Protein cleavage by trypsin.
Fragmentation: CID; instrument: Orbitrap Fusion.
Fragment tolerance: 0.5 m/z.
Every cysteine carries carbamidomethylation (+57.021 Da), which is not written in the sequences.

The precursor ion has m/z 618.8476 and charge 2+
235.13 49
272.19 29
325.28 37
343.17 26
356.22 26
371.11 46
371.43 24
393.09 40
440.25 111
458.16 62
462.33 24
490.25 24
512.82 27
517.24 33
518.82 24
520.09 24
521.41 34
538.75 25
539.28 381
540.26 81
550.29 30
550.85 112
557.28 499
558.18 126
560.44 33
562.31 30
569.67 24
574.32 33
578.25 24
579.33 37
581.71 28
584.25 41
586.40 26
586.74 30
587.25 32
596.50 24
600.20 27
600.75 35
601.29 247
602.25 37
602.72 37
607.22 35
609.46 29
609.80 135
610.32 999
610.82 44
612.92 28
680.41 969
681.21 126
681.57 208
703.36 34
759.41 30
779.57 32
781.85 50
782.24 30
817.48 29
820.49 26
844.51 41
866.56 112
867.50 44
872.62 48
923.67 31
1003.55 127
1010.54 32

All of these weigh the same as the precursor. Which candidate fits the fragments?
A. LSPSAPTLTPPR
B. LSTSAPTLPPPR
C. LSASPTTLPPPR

Candidate C, LSASPTTLPPPR. Matched b and y ions stand at 5 for A, 6 for B and 8 for C.

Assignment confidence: 0.90
Annotated peaks: 440.25 y8 2+; 539.28 b6-H2O; 540.26 b6-H2O 13C; 557.28 b6; 558.18 b6 13C; 579.33 y5; 610.32 parent-H2O 2+; 680.41 y6